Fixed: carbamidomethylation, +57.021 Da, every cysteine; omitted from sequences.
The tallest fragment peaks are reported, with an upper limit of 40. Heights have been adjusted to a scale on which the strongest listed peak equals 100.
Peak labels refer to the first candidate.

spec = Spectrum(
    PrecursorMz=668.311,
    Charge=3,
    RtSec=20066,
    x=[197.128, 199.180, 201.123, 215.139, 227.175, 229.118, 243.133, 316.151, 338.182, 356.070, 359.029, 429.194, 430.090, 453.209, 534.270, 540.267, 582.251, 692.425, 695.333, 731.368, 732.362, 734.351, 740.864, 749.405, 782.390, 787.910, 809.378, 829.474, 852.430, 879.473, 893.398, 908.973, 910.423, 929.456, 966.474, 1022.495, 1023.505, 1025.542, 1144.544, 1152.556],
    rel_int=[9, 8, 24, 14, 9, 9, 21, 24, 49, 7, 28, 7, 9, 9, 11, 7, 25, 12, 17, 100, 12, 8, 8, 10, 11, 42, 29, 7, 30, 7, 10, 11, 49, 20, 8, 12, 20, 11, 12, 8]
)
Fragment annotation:
m/z 338.182: y2
m/z 453.209: y3
m/z 582.251: y4
m/z 695.333: y5
m/z 809.378: y6
m/z 910.423: y7
m/z 1023.505: y8
m/z 1152.556: y9
m/z 201.123: b2
m/z 316.151: b3
m/z 893.398: y7-NH3
Call: SLDLFN[+0.9840]CEITNLEDYR
Match probability: 50%
Other possibilities: SLDLFNCEITNLEDYR selected as M+1 (45%)
Protein: Acidic leucine-rich nuclear phosphoprotein 32 family member E (ANP32E, Q9BTT0); Position in protein: 117-132; Organism: Homo sapiens; Observed mass: 2001.911 Da

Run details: Taxon: Homo sapiens. Protease: trypsin. Peptides were fragmented with HCD.